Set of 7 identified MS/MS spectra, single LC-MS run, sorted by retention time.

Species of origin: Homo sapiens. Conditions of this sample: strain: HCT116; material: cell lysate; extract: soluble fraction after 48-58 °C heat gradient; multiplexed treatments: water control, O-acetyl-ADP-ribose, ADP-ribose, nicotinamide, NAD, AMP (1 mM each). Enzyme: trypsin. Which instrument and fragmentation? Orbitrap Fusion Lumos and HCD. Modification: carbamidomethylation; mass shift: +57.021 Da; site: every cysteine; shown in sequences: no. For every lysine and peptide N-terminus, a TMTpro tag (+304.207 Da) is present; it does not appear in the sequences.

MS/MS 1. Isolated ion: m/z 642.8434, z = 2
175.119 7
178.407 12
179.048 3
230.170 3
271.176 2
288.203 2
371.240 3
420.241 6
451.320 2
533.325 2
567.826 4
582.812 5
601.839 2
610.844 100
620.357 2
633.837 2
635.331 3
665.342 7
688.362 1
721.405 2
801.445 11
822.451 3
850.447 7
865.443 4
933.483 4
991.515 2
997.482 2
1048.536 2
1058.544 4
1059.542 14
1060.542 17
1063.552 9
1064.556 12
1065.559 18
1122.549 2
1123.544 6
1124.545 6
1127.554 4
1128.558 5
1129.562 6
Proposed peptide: DISTEM[+15.9949]IR, probability 90%
Error: +0.5 ppm
Taxon: Homo sapiens
Measured neutral mass: 1283.672 Da
Fragment ions:
175.119 7 y1
178.407 12 none
179.048 3 none
230.170 3 none
271.176 2 y2-NH3
288.203 2 y2
371.240 3 y3-CH4SO
420.241 6 b1
451.320 2 none
533.325 2 b2
567.826 4 none
582.812 5 none
601.839 2 none
610.844 100 prec-CH4SO^2+
620.357 2 b3
633.837 2 prec-H2O^2+
635.331 3 none
665.342 7 none
688.362 1 y6-CH4SO
721.405 2 b4
801.445 11 y7-CH4SO
822.451 3 a5
850.447 7 b5
865.443 4 y7
933.483 4 b6-CH4SO
991.515 2 none
997.482 2 b6
1048.536 2 none
1058.544 4 none
1059.542 14 none
1060.542 17 none
1063.552 9 none
1064.556 12 none
1065.559 18 none
1122.549 2 none
1123.544 6 none
1124.545 6 none
1127.554 4 none
1128.558 5 none
1129.562 6 none

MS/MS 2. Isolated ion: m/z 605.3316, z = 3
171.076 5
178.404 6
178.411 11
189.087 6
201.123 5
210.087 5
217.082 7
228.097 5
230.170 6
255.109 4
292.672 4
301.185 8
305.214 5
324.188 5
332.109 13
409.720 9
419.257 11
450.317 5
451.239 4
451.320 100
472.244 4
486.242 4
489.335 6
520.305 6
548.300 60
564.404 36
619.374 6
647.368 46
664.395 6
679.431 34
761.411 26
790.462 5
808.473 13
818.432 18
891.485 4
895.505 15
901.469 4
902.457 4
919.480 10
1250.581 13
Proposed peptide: NEVNGTSEDIK, probability 99%
Error: +0.8 ppm
Taxon: Homo sapiens
Measured neutral mass: 1812.973 Da
Fragment ions:
171.076 5 int TS-H2O
178.404 6 none
178.411 11 none
189.087 6 int TS
201.123 5 none
210.087 5 none
217.082 7 int SE
228.097 5 none
230.170 6 none
255.109 4 none
292.672 4 none
301.185 8 none
305.214 5 intact tag
324.188 5 none
332.109 13 int SED
409.720 9 none
419.257 11 b1
450.317 5 none
451.239 4 none
451.320 100 y1
472.244 4 none
486.242 4 none
489.335 6 none
520.305 6 a2
548.300 60 b2
564.404 36 y2
619.374 6 a3
647.368 46 b3
664.395 6 none
679.431 34 y3
761.411 26 b4
790.462 5 y4-H2O
808.473 13 y4
818.432 18 b5
891.485 4 a6
895.505 15 y5
901.469 4 b6-H2O
902.457 4 b6-NH3
919.480 10 b6
1250.581 13 b9

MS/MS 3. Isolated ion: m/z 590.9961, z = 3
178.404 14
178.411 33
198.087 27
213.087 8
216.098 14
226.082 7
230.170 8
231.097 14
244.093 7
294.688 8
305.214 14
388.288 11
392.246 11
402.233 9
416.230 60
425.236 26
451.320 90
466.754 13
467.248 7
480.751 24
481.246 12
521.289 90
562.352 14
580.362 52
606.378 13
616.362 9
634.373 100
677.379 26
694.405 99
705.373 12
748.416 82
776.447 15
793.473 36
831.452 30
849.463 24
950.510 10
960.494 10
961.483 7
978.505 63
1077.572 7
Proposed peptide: SEINTEVNEK, probability 99%
Error: +0.5 ppm
Taxon: Homo sapiens
Measured neutral mass: 1769.966 Da
Fragment ions:
178.404 14 none
178.411 33 none
198.087 27 int NT-H2O
213.087 8 int TE-H2O
216.098 14 int NT
226.082 7 int NE-H2O
230.170 8 none
231.097 14 int TE
244.093 7 int NE
294.688 8 none
305.214 14 intact tag
388.288 11 none
392.246 11 b1
402.233 9 none
416.230 60 none
425.236 26 none
451.320 90 y1
466.754 13 none
467.248 7 none
480.751 24 none
481.246 12 none
521.289 90 b2
562.352 14 y2-H2O
580.362 52 y2
606.378 13 a3
616.362 9 b3-H2O
634.373 100 b3
677.379 26 y3-NH3
694.405 99 y3
705.373 12 none
748.416 82 b4
776.447 15 y4-NH3
793.473 36 y4
831.452 30 b5-H2O
849.463 24 b5
950.510 10 a6
960.494 10 b6-H2O
961.483 7 b6-NH3
978.505 63 b6
1077.572 7 b7

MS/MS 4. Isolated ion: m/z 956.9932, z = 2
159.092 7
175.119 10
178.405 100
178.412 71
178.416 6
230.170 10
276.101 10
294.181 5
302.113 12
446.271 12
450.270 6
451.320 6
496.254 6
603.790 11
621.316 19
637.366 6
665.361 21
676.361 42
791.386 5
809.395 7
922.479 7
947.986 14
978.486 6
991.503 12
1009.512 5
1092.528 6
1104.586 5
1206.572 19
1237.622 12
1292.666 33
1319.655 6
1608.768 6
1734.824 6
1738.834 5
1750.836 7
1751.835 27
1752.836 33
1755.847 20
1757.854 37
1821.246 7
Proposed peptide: GSGDTSISIDTEASIR, probability 99%
Error: +0.4 ppm
Taxon: Homo sapiens
Measured neutral mass: 1911.972 Da
Fragment ions:
159.092 7 none
175.119 10 y1
178.405 100 none
178.412 71 none
178.416 6 none
230.170 10 none
276.101 10 none
294.181 5 none
302.113 12 none
446.271 12 y4
450.270 6 none
451.320 6 none
496.254 6 y9^2+
603.790 11 none
621.316 19 b4
637.366 6 none
665.361 21 none
676.361 42 y6
791.386 5 y7
809.395 7 b6
922.479 7 b7
947.986 14 prec-H2O^2+
978.486 6 none
991.503 12 y9
1009.512 5 b8
1092.528 6 none
1104.586 5 y10
1206.572 19 none
1237.622 12 b10
1292.666 33 y12
1319.655 6 none
1608.768 6 none
1734.824 6 none
1738.834 5 none
1750.836 7 none
1751.835 27 none
1752.836 33 none
1755.847 20 none
1757.854 37 none
1821.246 7 none

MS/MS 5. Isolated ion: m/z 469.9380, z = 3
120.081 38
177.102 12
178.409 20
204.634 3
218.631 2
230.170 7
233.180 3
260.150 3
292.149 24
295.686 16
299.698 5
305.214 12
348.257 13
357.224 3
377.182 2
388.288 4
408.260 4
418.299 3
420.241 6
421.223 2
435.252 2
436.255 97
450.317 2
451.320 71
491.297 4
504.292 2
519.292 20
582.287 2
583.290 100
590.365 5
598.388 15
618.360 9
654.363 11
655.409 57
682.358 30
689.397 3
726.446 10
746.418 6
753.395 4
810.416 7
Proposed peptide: MM[+15.9949]VAGFK, probability 99%
Error: +0.8 ppm
Taxon: Homo sapiens
Measured neutral mass: 1406.792 Da
Fragment ions:
120.081 38 imm. F
177.102 12 none
178.409 20 none
204.634 3 none
218.631 2 none
230.170 7 none
233.180 3 none
260.150 3 none
292.149 24 none
295.686 16 none
299.698 5 y2^2+
305.214 12 intact tag
348.257 13 none
357.224 3 none
377.182 2 none
388.288 4 none
408.260 4 a1
418.299 3 none
420.241 6 none
421.223 2 none
435.252 2 none
436.255 97 b1
450.317 2 none
451.320 71 y1
491.297 4 none
504.292 2 none
519.292 20 b2-CH4SO
582.287 2 none
583.290 100 b2
590.365 5 none
598.388 15 y2
618.360 9 b3-CH4SO
654.363 11 a3
655.409 57 y3
682.358 30 b3
689.397 3 b4-CH4SO
726.446 10 y4
746.418 6 b5-CH4SO
753.395 4 b4
810.416 7 b5

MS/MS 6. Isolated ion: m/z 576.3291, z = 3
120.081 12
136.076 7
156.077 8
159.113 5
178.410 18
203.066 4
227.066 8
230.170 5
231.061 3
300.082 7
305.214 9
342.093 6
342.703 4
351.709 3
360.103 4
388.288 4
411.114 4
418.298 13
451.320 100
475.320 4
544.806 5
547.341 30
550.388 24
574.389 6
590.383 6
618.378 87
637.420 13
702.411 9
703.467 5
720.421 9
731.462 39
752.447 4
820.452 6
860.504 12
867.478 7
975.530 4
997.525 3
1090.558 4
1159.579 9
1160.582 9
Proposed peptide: LEAIEDDSVK, probability 99%
Error: +0.5 ppm
Taxon: Homo sapiens
Measured neutral mass: 1725.965 Da
Fragment ions:
120.081 12 none
136.076 7 none
156.077 8 none
159.113 5 none
178.410 18 none
203.066 4 int DS
227.066 8 none
230.170 5 none
231.061 3 int DD
300.082 7 none
305.214 9 intact tag
342.093 6 int EDD-H2O
342.703 4 none
351.709 3 none
360.103 4 int EDD
388.288 4 none
411.114 4 none
418.298 13 b1
451.320 100 y1
475.320 4 none
544.806 5 none
547.341 30 b2
550.388 24 y2
574.389 6 none
590.383 6 a3
618.378 87 b3
637.420 13 y3
702.411 9 none
703.467 5 a4
720.421 9 none
731.462 39 b4
752.447 4 y4
820.452 6 none
860.504 12 b5
867.478 7 y5
975.530 4 b6
997.525 3 none
1090.558 4 b7
1159.579 9 b8-H2O
1160.582 9 b8-H2O isotope

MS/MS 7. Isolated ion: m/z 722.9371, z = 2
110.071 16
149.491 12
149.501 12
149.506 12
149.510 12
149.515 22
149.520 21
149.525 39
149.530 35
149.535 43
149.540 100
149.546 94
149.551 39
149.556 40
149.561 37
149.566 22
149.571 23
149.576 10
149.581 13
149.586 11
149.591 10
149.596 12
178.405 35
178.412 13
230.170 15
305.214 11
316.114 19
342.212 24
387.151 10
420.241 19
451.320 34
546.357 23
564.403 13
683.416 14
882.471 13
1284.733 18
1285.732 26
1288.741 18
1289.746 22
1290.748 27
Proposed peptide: DVTFNLK, probability 90%
Error: +1.0 ppm
Taxon: Homo sapiens
Measured neutral mass: 1443.860 Da
Fragment ions:
110.071 16 none
149.491 12 none
149.501 12 none
149.506 12 none
149.510 12 none
149.515 22 none
149.520 21 none
149.525 39 none
149.530 35 none
149.535 43 none
149.540 100 none
149.546 94 none
149.551 39 none
149.556 40 none
149.561 37 none
149.566 22 none
149.571 23 none
149.576 10 none
149.581 13 none
149.586 11 none
149.591 10 none
149.596 12 none
178.405 35 none
178.412 13 none
230.170 15 none
305.214 11 intact tag
316.114 19 none
342.212 24 none
387.151 10 none
420.241 19 b1
451.320 34 y1
546.357 23 none
564.403 13 y2
683.416 14 none
882.471 13 none
1284.733 18 none
1285.732 26 none
1288.741 18 none
1289.746 22 none
1290.748 27 none